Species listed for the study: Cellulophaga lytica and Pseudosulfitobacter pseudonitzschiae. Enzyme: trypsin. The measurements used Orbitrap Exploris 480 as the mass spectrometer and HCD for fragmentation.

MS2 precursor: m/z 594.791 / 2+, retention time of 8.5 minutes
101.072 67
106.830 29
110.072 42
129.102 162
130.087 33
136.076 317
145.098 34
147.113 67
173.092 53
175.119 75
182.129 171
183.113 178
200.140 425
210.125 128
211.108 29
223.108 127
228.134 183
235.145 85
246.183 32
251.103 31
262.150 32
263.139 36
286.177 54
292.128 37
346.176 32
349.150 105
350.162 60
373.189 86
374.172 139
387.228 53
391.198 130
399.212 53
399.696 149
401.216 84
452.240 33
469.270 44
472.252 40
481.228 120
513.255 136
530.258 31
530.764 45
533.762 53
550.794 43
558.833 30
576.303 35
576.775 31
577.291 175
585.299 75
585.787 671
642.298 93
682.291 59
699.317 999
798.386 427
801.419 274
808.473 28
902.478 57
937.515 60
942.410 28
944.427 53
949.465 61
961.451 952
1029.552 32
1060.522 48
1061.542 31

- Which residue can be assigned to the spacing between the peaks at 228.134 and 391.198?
  The step is 163.064; tyrosine (Y) has residue mass 163.063 and matches it.

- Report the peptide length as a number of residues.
  10 residues long.

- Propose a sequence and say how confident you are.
  * QVYVGENHRS: 0.99

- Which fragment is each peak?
  262.150 y2, 399.212 y3, 513.255 y4, 642.298 y5, 699.317 y6, 350.162 y6++, 798.386 y7, 399.696 y7++, 961.451 y8, 481.228 y8++, 1060.522 y9, 530.764 y9++, 228.134 b2, 391.198 b3, 682.291 y6-NH3, 944.427 y8-NH3, 210.125 b2-H2O, 211.108 b2-NH3, 373.189 b3-H2O, 374.172 b3-NH3, 472.252 b4-H2O, 530.258 b5-NH3, 533.762 b9-NH3++, 101.072 a1, 200.140 a2, 585.787 precursor-H2O++, 235.145 VY-CO internal, 263.139 VY internal, 110.072 imm H, 136.076 imm Y

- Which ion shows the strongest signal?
  Ion y6 is the peak at m/z 699.317: the last 6 residues (GENHRS), charge 1+.

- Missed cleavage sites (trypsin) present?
  The peptide has 1, after R9.

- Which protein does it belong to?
  Citrate synthase (Celly_2176, F0RF22, Cellulophaga lytica), residues 411 to 420.